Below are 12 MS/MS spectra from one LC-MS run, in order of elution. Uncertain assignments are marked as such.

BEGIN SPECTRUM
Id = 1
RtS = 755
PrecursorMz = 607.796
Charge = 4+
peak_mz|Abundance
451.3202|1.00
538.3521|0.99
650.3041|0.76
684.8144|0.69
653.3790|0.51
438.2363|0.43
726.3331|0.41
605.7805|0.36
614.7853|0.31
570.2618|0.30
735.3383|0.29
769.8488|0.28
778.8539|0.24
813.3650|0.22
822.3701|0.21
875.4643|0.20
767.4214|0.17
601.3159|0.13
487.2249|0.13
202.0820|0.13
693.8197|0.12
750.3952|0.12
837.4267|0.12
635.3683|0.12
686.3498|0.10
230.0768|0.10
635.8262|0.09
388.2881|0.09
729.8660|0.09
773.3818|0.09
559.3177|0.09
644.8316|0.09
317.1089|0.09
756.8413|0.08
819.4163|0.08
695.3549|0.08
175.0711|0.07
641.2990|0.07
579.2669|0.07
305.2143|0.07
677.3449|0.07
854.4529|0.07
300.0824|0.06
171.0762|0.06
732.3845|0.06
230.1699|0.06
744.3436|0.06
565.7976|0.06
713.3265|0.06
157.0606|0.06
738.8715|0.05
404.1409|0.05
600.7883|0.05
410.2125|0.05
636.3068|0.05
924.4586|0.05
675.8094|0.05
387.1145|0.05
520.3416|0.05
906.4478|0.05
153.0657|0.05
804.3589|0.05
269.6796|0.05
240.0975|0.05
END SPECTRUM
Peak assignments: 451.3202 y1+ | 538.3521 y2+ | 269.6796 y2++ | 653.3790 y3+ | 767.4214 y4+ | 854.4529 y5+ | 487.2249 b6++ | 579.2669 b8++ | 614.7853 b9++ | 650.3041 b10++ | 693.8197 b11++ | 744.3436 b12++ | 520.3416 y2-H2O+ | 635.3683 y3-H2O+ | 750.3952 y4-NH3+ | 837.4267 y5-NH3+ | 924.4586 y6-NH3+ | 875.4643 b6-H3PO4+ | 438.2363 b6-H3PO4++ | 570.2618 b8-H2O++ | 565.7976 b9-H3PO4++ | 605.7805 b9-H2O++ | 601.3159 b10-H3PO4++ | 641.2990 b10-H2O++ | 644.8316 b11-H3PO4++ | 684.8144 b11-H2O++ | 695.3549 b12-H3PO4++ | 735.3383 b12-H2O++ | 738.8715 b13-H3PO4++ | 778.8539 b13-H2O++ | 822.3701 b14-H2O++ | 157.0606 int. SS-H2O | 175.0711 int. SS | 202.0820 int. SN | 230.0768 int. ND | 317.1089 int. SND | 404.1409 int. SSND | 305.2143 intact tag
Leading candidate: (+304.21)-SSGRNS(+79.97)PSAASTSSNDSK(+304.21), 50%; or (+304.21)-S(+79.97)SGRNSPSAASTSSNDSK(+304.21), 30%; or (+304.21)-SS(+79.97)GRNSPSAASTSSNDSK(+304.21), 15%
Species: Homo sapiens

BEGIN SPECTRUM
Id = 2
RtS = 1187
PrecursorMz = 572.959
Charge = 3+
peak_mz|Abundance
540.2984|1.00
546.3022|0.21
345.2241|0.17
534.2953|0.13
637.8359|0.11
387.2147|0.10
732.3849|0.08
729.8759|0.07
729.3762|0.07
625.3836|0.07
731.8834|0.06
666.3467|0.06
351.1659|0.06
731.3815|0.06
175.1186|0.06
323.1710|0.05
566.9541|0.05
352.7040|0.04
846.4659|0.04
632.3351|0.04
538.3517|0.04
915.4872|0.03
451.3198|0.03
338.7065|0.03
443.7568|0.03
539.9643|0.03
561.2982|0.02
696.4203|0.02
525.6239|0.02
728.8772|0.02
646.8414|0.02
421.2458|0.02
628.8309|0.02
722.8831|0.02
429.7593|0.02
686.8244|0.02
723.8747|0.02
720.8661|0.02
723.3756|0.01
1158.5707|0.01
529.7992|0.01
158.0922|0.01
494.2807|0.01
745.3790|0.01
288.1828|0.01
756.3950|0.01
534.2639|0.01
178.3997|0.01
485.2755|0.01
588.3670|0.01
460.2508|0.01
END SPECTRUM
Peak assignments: 175.1186 y1+ | 345.2241 y3+ | 460.2508 y4+ | 561.2982 y5+ | 632.3351 y6+ | 846.4659 y8+ | 288.1828 b2++ | 352.7040 b3++ | 686.8244 b9++ | 158.0922 y1-NH3+ | 915.4872 y9-H3PO4+ | 1158.5707 y11-H3PO4+ | 387.2147 b4-H3PO4++ | 443.7568 b5-H3PO4++ | 494.2807 b6-H3PO4++ | 534.2639 b6-H2O++ | 529.7992 b7-H3PO4++ | 637.8359 b9-H3PO4++ | 666.3467 b10-H3PO4++ | 722.8831 b11-H3PO4++ | 540.2984 precursor-H3PO4+++ | 566.9541 precursor-H2O+++
Leading candidate: (+304.21)-RNES(+79.97)LTATDGLR, 99%
Molecular formula: C61[13C]7H119N20[15N]2O27P
Theoretical neutral mass: 1715.8528 Da
Bond coverage: 8 of 11
Species: Homo sapiens

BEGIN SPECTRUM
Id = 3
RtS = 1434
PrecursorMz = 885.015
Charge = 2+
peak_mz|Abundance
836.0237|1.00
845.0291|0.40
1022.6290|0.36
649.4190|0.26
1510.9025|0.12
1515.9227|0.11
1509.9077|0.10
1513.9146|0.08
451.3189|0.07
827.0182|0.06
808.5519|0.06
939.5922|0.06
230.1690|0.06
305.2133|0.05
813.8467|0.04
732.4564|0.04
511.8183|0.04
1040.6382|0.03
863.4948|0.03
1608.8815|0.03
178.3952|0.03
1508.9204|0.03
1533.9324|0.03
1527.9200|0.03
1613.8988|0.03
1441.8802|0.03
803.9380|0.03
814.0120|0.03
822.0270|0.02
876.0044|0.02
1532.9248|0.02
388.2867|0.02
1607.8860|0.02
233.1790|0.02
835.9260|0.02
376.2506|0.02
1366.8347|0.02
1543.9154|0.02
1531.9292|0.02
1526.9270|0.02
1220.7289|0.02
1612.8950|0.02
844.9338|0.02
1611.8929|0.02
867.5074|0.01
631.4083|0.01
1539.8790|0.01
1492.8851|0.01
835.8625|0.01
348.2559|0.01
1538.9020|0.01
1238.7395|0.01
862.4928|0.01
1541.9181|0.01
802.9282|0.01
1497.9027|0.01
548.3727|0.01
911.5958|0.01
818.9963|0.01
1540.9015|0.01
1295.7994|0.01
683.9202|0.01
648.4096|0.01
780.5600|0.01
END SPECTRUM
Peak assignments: 451.3189 y1+ | 649.4190 y3+ | 376.2506 b1+ | 808.5519 b2+ | 939.5922 b3+ | 631.4083 y3-H2O+ | 732.4564 y4-H3PO4+ | 863.4948 y5-H3PO4+ | 1295.7994 y6-H3PO4+ | 1022.6290 b4-H3PO4+ | 511.8183 b4-H3PO4++ | 1220.7289 b6-H3PO4+ | 348.2559 a1+ | 780.5600 a2+ | 911.5958 a3+ | 836.0237 precursor-H3PO4++ | 876.0044 precursor-H2O++ | 305.2133 intact tag
Leading candidate: (+304.21)-AK(+304.21)MT(+79.97)PTK(+304.21), 98%
Molecular formula: C57[13C]21H137N12[15N]6O22PS
Theoretical neutral mass: 1768.0140 Da
Bond coverage: 5 of 6

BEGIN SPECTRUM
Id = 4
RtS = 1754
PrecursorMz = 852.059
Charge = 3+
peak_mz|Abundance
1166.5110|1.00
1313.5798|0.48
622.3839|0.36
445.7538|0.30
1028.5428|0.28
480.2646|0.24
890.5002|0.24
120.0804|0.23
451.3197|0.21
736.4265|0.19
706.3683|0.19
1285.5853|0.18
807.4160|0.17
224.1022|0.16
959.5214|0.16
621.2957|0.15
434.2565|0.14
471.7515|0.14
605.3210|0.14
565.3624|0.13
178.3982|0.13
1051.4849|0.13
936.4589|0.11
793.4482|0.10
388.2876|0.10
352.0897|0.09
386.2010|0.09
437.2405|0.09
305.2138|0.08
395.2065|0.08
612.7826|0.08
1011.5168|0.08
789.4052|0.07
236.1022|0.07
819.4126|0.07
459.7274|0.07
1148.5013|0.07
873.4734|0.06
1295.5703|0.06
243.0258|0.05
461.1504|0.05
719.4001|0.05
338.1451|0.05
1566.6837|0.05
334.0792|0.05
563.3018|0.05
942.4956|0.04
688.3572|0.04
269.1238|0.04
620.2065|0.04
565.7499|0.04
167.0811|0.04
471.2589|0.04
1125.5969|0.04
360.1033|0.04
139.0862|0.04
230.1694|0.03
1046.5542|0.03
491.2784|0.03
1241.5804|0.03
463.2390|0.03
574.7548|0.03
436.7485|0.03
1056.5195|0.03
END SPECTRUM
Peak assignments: 451.3197 y1+ | 565.3624 y2+ | 622.3839 y3+ | 736.4265 y4+ | 793.4482 y5+ | 890.5002 y6+ | 445.7538 y6++ | 1241.5804 y9+ | 621.2957 y9++ | 434.2565 b1+ | 491.2784 b2+ | 605.3210 b3+ | 706.3683 b4+ | 807.4160 b5+ | 936.4589 b6+ | 1051.4849 b7+ | 1166.5110 b8+ | 1313.5798 b9+ | 719.4001 y4-NH3+ | 873.4734 y6-NH3+ | 437.2405 y6-NH3++ | 959.5214 y7-H3PO4+ | 480.2646 y7-H3PO4++ | 1046.5542 y8-H3PO4+ | 612.7826 y9-NH3++ | 688.3572 b4-H2O+ | 789.4052 b5-H2O+ | 1148.5013 b8-H2O+ | 1295.5703 b9-H2O+ | 1566.6837 b12-H3PO4+ | 1285.5853 a9+ | 269.1238 int. PGN | 334.0792 int. PSS(+79.97)-H2O | 352.0897 int. PSS(+79.97) | 360.1033 int. EDD | 461.1504 int. TEDD | 620.2065 int. PSS(+79.97)PGN | 120.0804 F immonium | 305.2138 intact tag
Leading candidate: (+304.21)-EGNTTEDDFPSS(+79.97)PGNGNK(+304.21), 95%
Molecular formula: C91[13C]14H163N24[15N]4O43P
Theoretical neutral mass: 2553.1518 Da
Bond coverage: 15 of 17
Species: Homo sapiens

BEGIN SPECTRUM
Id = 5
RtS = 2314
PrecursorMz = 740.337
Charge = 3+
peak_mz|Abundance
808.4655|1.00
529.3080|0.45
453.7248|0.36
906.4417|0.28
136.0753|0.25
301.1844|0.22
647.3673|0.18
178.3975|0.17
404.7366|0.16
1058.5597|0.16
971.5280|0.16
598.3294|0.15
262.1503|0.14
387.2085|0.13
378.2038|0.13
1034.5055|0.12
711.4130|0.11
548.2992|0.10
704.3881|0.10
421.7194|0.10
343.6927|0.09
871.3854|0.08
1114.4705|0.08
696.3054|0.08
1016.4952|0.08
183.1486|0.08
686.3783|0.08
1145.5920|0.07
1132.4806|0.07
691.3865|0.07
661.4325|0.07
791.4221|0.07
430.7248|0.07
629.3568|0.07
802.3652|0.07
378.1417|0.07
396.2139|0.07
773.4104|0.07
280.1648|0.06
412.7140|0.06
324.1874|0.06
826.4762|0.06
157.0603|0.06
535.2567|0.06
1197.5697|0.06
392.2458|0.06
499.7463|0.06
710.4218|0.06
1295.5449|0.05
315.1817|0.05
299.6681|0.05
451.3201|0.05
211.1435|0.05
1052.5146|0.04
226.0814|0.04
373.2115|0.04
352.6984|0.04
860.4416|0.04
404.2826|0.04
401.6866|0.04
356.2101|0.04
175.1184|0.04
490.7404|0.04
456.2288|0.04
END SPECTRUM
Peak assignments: 175.1184 y1+ | 262.1503 y2+ | 529.3080 y5+ | 696.3054 y6+ | 906.4417 y8+ | 453.7248 y8++ | 535.2567 y9++ | 392.2458 b1+ | 802.3652 b5+ | 598.3294 y6-H3PO4+ | 299.6681 y6-H3PO4++ | 711.4130 y7-H3PO4+ | 356.2101 y7-H3PO4++ | 808.4655 y8-H3PO4+ | 404.7366 y8-H3PO4++ | 971.5280 y9-H3PO4+ | 1058.5597 y10-H3PO4+ | 1145.5920 y11-H3PO4+ | 548.2992 b3-H3PO4+ | 647.3673 b4-H3PO4+ | 704.3881 b5-H3PO4+ | 791.4221 b6-H3PO4+ | 871.3854 b6-H2O+ | 1052.5146 b9-H3PO4+ | 1132.4806 b9-H2O+ | 1295.5449 b10-H2O+ | 183.1486 int. PI-CO | 211.1435 int. PI | 378.1417 int. PIS(+79.97) | 136.0753 Y immonium
Leading candidate: (+304.21)-SSS(+79.97)VGSSSSYPIS(+79.97)PAVSR, 50%; or (+304.21)-SS(+79.97)SVGSSSSYPIS(+79.97)PAVSR, 45%
Species: Homo sapiens

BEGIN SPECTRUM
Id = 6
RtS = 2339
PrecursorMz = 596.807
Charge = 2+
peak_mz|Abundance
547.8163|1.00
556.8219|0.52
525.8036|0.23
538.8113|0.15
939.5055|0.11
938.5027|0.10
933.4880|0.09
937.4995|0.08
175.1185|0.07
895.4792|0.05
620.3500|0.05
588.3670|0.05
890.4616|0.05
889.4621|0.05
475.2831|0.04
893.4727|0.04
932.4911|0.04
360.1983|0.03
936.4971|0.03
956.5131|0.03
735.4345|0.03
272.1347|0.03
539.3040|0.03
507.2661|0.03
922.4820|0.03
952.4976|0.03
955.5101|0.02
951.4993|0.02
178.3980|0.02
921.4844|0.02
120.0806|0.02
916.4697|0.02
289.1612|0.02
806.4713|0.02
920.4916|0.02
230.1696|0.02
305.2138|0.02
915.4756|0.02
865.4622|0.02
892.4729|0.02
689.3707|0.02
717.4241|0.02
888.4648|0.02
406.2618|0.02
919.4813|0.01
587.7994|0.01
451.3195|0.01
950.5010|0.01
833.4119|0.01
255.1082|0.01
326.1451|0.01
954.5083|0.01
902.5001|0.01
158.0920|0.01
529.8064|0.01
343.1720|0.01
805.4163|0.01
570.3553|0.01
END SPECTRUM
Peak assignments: 175.1185 y1+ | 289.1612 y2+ | 360.1983 y3+ | 507.2661 y4+ | 620.3500 y5+ | 406.2618 b1+ | 833.4119 b4+ | 158.0920 y1-NH3+ | 272.1347 y2-NH3+ | 343.1720 y3-NH3+ | 689.3707 y6-H3PO4+ | 475.2831 b2-H3PO4+ | 588.3670 b3-H3PO4+ | 735.4345 b4-H3PO4+ | 806.4713 b5-H3PO4+ | 805.4163 a4+ | 547.8163 precursor-H3PO4++ | 587.7994 precursor-H2O++ | 120.0806 F immonium | 305.2138 intact tag
Leading candidate: (+304.21)-TS(+79.97)LFANR, 99%
Molecular formula: C43[13C]7H83N12[15N]2O17P
Theoretical neutral mass: 1191.5974 Da
Bond coverage: 6 of 6
Species: Homo sapiens

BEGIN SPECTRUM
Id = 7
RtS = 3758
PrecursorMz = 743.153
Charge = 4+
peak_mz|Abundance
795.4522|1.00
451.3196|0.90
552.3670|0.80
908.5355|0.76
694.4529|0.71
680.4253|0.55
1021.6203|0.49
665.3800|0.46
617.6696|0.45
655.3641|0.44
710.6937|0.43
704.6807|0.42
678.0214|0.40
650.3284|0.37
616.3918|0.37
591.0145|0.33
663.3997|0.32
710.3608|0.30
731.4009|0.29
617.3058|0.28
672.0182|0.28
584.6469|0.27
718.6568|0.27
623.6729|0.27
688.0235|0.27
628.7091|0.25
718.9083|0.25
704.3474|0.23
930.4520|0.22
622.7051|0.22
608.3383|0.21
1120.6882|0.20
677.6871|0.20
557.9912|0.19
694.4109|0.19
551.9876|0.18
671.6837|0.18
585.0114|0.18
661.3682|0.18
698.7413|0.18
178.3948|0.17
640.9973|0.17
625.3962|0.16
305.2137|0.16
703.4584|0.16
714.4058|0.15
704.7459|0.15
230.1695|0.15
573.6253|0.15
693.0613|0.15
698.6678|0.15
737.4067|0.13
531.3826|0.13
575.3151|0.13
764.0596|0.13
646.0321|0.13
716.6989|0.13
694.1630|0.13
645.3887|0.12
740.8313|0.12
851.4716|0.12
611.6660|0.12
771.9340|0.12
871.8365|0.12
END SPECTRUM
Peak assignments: 451.3196 y1+ | 552.3670 y2+ | 680.4253 y3+ | 795.4522 y4+ | 908.5355 y5+ | 1021.6203 y6+ | 1120.6882 y7+ | 771.9340 y11++ | 573.6253 b9+++ | 617.3058 b10+++ | 650.3284 b11+++ | 688.0235 b12+++ | 764.0596 b14+++ | 663.3997 y3-NH3+ | 714.4058 y10-H2O++ | 665.3800 b6-H3PO4++ | 718.6568 precursor-H3PO4++++ | 305.2137 intact tag | 718.9083 precursor-H3PO4++++ isotope
Leading candidate: (+304.21)-RISS(+79.97)K(+304.21)S(+79.97)PGHMVILDQTK(+304.21), 55%; or (+304.21)-RIS(+79.97)SK(+304.21)S(+79.97)PGHMVILDQTK(+304.21), 40%
Species: Homo sapiens

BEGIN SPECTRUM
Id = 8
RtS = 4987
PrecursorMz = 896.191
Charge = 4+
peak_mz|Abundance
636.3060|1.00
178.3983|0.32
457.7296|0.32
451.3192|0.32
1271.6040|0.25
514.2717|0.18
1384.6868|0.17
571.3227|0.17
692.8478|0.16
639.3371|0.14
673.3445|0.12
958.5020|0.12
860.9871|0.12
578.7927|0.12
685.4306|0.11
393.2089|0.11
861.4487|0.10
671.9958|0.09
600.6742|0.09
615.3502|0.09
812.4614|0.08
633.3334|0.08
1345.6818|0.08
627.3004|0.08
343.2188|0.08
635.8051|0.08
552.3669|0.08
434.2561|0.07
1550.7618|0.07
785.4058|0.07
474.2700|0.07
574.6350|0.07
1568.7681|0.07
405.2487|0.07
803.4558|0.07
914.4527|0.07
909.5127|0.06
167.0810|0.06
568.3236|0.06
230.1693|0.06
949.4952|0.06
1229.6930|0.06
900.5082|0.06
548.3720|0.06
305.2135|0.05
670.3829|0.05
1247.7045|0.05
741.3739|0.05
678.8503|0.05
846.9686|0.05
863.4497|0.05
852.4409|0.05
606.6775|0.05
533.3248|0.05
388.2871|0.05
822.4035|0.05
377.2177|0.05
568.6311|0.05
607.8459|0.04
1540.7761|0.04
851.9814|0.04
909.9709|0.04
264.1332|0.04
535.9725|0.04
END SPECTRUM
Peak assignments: 451.3192 y1+ | 685.4306 y3+ | 343.2188 y3++ | 1345.6818 y9+ | 673.3445 y9++ | 671.9958 y15+++ | 434.2561 b1+ | 533.3248 b2+ | 670.3829 b3+ | 785.4058 b4+ | 393.2089 b4++ | 914.4527 b5+ | 457.7296 b5++ | 514.2717 b6++ | 578.7927 b7++ | 1271.6040 b8+ | 636.3060 b8++ | 1384.6868 b9+ | 692.8478 b9++ | 741.3739 b10++ | 1568.7681 b11+ | 1247.7045 y9-H3PO4+ | 861.4487 y13-H3PO4++ | 909.9709 y14-H3PO4++ | 958.5020 y15-H3PO4++ | 627.3004 b8-H2O++ | 1550.7618 b11-H2O+ | 1540.7761 a11+ | 405.2487 int. PPPL | 305.2135 intact tag
Leading candidate: (+304.21)-EVHDELEDLPSPPPPLS(+79.97)PPPTTS(+79.97)PHK(+304.21), 90%; or (+304.21)-EVHDELEDLPSPPPPLS(+79.97)PPPTT(+79.97)SPHK(+304.21), 5%
Molecular formula: C142[13C]14H245N33[15N]4O54P2
Theoretical neutral mass: 3580.7389 Da
Bond coverage: 14 of 25
Species: Homo sapiens

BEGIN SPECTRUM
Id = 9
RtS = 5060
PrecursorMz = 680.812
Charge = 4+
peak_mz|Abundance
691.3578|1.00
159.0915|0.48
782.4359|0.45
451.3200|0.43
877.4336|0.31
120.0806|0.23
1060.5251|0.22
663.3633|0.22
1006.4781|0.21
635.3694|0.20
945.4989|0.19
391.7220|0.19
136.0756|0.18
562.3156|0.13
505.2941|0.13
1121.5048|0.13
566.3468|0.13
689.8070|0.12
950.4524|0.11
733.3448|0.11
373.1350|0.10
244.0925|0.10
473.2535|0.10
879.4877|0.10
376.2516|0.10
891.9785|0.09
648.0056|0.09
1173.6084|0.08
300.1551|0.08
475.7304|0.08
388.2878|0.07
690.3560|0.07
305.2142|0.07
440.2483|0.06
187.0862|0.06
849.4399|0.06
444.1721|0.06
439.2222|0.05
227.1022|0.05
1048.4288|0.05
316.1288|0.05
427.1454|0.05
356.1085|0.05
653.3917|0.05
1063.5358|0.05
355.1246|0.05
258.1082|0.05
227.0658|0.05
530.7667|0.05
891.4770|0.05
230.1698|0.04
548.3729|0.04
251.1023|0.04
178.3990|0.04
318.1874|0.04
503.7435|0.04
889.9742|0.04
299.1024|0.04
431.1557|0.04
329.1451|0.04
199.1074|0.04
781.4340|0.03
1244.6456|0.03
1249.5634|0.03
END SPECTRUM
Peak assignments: 451.3200 y1+ | 566.3468 y2+ | 733.3448 y3+ | 376.2516 b1+ | 505.2941 b2+ | 562.3156 b3+ | 691.3578 b4+ | 877.4336 b5+ | 1006.4781 b6+ | 1121.5048 b7+ | 1249.5634 b8+ | 635.3694 y3-H3PO4+ | 318.1874 y3-H3PO4++ | 782.4359 y4-H3PO4+ | 391.7220 y4-H3PO4++ | 945.4989 y5-H3PO4+ | 473.2535 y5-H3PO4++ | 1060.5251 y6-H3PO4+ | 530.7667 y6-H3PO4++ | 1173.6084 y7-H3PO4+ | 1244.6456 y8-H3PO4+ | 663.3633 a4+ | 849.4399 a5+ | 244.0925 int. DQ | 258.1082 int. QE | 300.1551 int. ALD | 316.1288 int. EW | 329.1451 int. QEA | 355.1246 int. EDQ-H2O | 373.1350 int. EDQ | 431.1557 int. WED | 444.1721 int. DQEA | 120.0806 F immonium | 136.0756 Y immonium | 159.0915 W immonium | 305.2142 intact tag
Leading candidate: (+304.21)-AEGEWEDQEALDYFS(+79.97)DK(+304.21), 99%
Molecular formula: C105[13C]14H173N22[15N]4O44P
Theoretical neutral mass: 2719.2188 Da
Bond coverage: 11 of 16
Species: Homo sapiens

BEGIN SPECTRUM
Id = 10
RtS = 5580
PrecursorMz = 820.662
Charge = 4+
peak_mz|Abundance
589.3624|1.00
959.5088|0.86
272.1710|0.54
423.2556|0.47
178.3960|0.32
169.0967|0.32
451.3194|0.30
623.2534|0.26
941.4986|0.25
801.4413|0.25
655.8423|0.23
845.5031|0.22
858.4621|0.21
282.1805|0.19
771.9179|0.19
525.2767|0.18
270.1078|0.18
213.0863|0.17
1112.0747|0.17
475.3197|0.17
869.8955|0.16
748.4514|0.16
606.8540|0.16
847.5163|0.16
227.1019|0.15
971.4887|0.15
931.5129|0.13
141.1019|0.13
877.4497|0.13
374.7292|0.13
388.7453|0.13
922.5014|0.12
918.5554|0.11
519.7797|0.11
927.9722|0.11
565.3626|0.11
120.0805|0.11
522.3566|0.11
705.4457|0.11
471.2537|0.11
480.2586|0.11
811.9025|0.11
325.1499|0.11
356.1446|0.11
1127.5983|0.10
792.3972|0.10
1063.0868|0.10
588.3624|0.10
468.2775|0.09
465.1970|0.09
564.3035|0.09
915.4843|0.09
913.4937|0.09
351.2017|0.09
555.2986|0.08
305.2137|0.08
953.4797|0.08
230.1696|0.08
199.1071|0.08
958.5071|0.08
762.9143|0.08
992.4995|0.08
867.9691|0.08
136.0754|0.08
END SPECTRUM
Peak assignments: 272.1710 y2+ | 623.2534 y5+ | 655.8423 y9++ | 869.8955 y13++ | 475.3197 b2+ | 589.3624 b3+ | 801.4413 b5+ | 858.4621 b6+ | 959.5088 b7+ | 1127.5983 b9+ | 525.2767 y5-H3PO4+ | 606.8540 y9-H3PO4++ | 792.3972 y12-H3PO4++ | 877.4497 y14-H3PO4++ | 927.9722 y15-H3PO4++ | 971.4887 y16-H3PO4++ | 1112.0747 y19-H3PO4++ | 941.4986 b7-H2O+ | 931.5129 a7+ | 141.1019 int. PA-CO | 169.0967 int. PA | 199.1071 int. TP | 213.0863 int. PD | 270.1078 int. PDG | 282.1805 int. PAL | 120.0805 F immonium | 305.2137 intact tag
Leading candidate: (+304.21)-GLNPDGTPALSTLGGFS(+79.97)PASK(+304.21)PSS(+79.97)PR, 90%; or (+304.21)-GLNPDGTPALSTLGGFS(+79.97)PASK(+304.21)PS(+79.97)SPR, 5%
Molecular formula: C125[13C]14H227N33[15N]4O49P2
Theoretical neutral mass: 3278.6235 Da
Bond coverage: 10 of 25
Species: Homo sapiens

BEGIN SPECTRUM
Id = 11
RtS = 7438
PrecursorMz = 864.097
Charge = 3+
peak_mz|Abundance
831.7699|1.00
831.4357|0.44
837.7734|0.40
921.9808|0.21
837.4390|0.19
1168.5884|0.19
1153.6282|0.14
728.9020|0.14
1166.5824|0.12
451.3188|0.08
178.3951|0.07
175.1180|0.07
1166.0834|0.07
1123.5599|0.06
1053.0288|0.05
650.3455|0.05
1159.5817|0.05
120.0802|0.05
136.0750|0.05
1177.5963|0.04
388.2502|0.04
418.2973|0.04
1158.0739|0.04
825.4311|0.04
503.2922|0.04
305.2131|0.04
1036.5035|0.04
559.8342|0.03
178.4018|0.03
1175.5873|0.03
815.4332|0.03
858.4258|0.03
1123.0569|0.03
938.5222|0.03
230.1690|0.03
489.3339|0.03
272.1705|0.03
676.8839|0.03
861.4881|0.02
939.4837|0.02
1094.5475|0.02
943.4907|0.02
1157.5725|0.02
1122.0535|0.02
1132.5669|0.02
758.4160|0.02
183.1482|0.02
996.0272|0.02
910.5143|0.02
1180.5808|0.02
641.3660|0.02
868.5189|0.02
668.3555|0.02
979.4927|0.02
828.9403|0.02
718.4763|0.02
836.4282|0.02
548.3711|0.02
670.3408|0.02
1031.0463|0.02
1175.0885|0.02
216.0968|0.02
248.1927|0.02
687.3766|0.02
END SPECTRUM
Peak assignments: 175.1180 y1+ | 687.3766 y6+ | 815.4332 y7+ | 943.4907 y8+ | 1153.6282 y10+ | 728.9020 y12++ | 828.9403 y14++ | 921.9808 y15++ | 979.4927 y16++ | 1053.0288 y17++ | 650.3455 b3-H3PO4+ | 836.4282 b4-H3PO4+ | 1036.5035 b6-H3PO4+ | 1031.0463 b15-H3PO4++ | 831.4357 precursor-H3PO4+++ | 858.4258 precursor-NH3+++ | 120.0802 F immonium | 305.2131 intact tag | 831.7699 precursor-H3PO4+++ isotope
Leading candidate: (+304.21)-T(+79.97)FDWAEFRPIQQALAQER, 99%
Molecular formula: C108[13C]7H174N29[15N]2O35P
Theoretical neutral mass: 2589.2702 Da
Bond coverage: 10 of 17
Species: Homo sapiens

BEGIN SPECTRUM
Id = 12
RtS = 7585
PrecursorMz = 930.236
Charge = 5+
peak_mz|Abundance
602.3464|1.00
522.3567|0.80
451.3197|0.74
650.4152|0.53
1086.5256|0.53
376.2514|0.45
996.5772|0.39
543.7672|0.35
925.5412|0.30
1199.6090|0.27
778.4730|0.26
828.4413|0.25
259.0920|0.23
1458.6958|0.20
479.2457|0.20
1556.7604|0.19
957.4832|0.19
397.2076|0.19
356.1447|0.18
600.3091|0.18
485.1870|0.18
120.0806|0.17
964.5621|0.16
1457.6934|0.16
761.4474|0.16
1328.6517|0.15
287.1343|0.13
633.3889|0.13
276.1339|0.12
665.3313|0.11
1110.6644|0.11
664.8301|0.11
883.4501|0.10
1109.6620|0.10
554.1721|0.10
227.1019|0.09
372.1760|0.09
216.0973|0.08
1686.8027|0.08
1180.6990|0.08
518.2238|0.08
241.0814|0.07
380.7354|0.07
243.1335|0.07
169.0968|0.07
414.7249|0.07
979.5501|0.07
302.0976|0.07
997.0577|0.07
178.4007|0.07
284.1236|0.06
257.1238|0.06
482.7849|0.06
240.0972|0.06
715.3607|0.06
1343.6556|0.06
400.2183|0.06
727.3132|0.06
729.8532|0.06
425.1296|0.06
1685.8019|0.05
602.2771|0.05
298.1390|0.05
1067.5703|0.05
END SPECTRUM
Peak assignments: 451.3197 y1+ | 522.3567 y2+ | 650.4152 y3+ | 778.4730 y4+ | 925.5412 y5+ | 996.5772 y6+ | 1109.6620 y7+ | 1180.6990 y8+ | 376.2514 b1+ | 602.3464 b3+ | 828.4413 b5+ | 957.4832 b6+ | 1086.5256 b7+ | 1199.6090 b8+ | 1328.6517 b9+ | 1457.6934 b10+ | 1556.7604 b11+ | 1685.8019 b12+ | 633.3889 y3-NH3+ | 761.4474 y4-NH3+ | 979.5501 y6-NH3+ | 169.0968 int. PA | 216.0973 int. SQ | 227.1019 int. PE | 241.0814 int. EE-H2O | 243.1335 int. EI | 257.1238 int. QQ | 259.0920 int. EE | 276.1339 int. FQ | 284.1236 int. DPA | 287.1343 int. SQA | 302.0976 int. DEG | 356.1447 int. EPE | 372.1760 int. EEI | 397.2076 int. DPAL | 400.2183 int. LSQA | 485.1870 int. EPEE | 727.3132 int. PEEEIE | 120.0806 F immonium | 1110.6644 y7+ isotope | 1458.6958 b10+ isotope | 1686.8027 b12+ isotope
Leading candidate: (+304.21)-APEPEEEIEEVEES(+79.97)EDEGEDPALDSLSQAIAFQQAK(+304.21), 35%; or (+304.21)-APEPEEEIEEVEESEDEGEDPALDS(+79.97)LSQAIAFQQAK(+304.21), 30%; or (+304.21)-APEPEEEIEEVEESEDEGEDPALDSLS(+79.97)QAIAFQQAK(+304.21), 30%
Species: Homo sapiens

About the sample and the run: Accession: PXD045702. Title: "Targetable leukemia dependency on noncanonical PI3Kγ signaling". Organism(s): Homo sapiens. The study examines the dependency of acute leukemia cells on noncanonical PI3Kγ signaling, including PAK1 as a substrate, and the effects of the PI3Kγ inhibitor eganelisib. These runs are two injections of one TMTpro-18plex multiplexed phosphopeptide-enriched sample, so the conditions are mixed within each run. Sample conditions: extract: phosphopeptide enrichment (Fe-NTA). Proteolysis: trypsin. Acquisition: HCD on Orbitrap Fusion Lumos.